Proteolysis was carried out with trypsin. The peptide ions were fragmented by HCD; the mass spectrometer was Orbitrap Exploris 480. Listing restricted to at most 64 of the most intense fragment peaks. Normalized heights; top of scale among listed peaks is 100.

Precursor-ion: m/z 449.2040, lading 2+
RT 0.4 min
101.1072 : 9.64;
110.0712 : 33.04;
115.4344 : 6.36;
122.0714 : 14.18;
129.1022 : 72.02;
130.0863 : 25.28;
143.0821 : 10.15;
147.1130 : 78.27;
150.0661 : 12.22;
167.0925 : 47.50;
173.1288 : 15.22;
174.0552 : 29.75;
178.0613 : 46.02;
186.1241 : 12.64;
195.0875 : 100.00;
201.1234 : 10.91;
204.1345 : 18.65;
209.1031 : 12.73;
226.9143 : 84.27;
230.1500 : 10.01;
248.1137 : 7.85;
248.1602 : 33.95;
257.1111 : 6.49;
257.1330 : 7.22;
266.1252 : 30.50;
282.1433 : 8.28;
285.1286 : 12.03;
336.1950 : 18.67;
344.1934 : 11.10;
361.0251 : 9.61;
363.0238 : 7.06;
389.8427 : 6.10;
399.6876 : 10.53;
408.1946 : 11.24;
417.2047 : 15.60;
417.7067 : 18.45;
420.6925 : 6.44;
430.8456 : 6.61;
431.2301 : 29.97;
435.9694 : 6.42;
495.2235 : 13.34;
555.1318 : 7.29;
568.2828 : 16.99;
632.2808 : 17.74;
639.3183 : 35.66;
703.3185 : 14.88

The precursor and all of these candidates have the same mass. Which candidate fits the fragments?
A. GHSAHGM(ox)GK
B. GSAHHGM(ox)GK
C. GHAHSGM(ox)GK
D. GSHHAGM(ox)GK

Choice C (GHAHSGM(ox)GK). Matches among the b and y ions: 6 for A, 4 for B, 10 for C and 4 for D.

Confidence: confident
Explained peaks:
101.1072,imm(K)
110.0712,imm(H)
129.1022,y1-H2O
130.0863,y1-NH3
147.1130,y1
167.0925,a2
186.1241,y2-H2O
195.0875,b2
204.1345,y2
248.1137,y5++
266.1252,b3
344.1934,y4-CH4SO
408.1946,y4
417.2047,precursor-CH4SO++
420.6925,y8++
495.2235,y5
568.2828,y6-CH4SO
632.2808,y6
639.3183,y7-CH4SO
703.3185,y7